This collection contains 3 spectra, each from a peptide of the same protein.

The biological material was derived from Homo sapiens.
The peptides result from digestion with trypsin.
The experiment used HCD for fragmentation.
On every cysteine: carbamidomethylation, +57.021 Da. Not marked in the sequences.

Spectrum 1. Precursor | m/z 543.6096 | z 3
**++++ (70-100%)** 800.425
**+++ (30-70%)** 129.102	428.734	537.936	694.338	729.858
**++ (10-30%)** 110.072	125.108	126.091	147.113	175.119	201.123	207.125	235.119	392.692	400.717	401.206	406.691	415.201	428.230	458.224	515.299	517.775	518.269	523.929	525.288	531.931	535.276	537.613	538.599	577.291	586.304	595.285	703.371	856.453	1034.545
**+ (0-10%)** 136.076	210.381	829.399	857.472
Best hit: (ac)-KATDHPHPSTPATAR
Confidence: 99%
Next best: none found
Fragment assignments: 175.119 y1 | 515.299 y5 | 703.371 y7 | 800.425 y8 | 400.717 y8^2+ | 1034.545 y10 | 517.775 y10^2+ | 586.304 y11^2+ | 694.338 y13^2+ | 729.858 y14^2+ | 458.224 b4 | 595.285 b5 | 829.399 b7 | 415.201 b7^2+ | 577.291 y11-18^2+ | 406.691 b7-17^2+ | 537.613 parent-18^3+ | 537.936 parent-17^3+ | 207.125 internal HP-28 | 235.119 internal HP | 110.072 immonium H

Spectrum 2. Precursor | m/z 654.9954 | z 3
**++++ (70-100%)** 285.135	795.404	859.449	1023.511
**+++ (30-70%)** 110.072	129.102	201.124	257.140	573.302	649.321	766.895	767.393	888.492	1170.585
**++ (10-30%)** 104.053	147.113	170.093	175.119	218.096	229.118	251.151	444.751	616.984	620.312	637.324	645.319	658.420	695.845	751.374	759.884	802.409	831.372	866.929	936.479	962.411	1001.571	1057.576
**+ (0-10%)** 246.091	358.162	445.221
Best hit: NMKAQEEMISELRQQK
Confidence: 99%
Next best: none found
Fragment assignments: 147.113 y1 | 888.492 y7 | 444.751 y7^2+ | 1001.571 y8 | 695.845 y11^2+ | 759.884 y12^2+ | 795.404 y13^2+ | 859.449 y14^2+ | 573.302 y14^3+ | 616.984 y15^3+ | 246.091 b2 | 445.221 b4 | 831.372 b7 | 962.411 b8 | 129.102 y1-18 | 751.374 y12-17^2+ | 218.096 a2 | 649.321 parent-17^3+ | 104.053 immonium M

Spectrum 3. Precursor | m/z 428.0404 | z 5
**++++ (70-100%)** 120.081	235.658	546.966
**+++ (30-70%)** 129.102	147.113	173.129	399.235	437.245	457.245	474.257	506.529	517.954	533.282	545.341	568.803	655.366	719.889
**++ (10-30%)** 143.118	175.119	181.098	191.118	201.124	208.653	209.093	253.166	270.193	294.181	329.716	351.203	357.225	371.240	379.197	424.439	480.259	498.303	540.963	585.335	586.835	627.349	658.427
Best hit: LREVSLEHEEQKLELKR
Confidence: 99%
Next best: none found
Fragment assignments: 175.119 y1 | 208.653 y3^2+ | 545.341 y4 | 658.427 y5 | 329.716 y5^2+ | 586.835 y9^2+ | 655.366 y10^2+ | 437.245 y10^3+ | 719.889 y11^2+ | 480.259 y11^3+ | 517.954 y12^3+ | 546.966 y13^3+ | 270.193 b2 | 399.235 b3 | 498.303 b4 | 585.335 b5 | 253.166 b2-17 | 191.118 b3-18^2+ | 371.240 a3 | 424.439 parent-18^5+ | 173.129 internal SL-28 | 201.124 internal SL

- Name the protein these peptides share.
  Citron Rho-interacting kinase (CIT, O14578).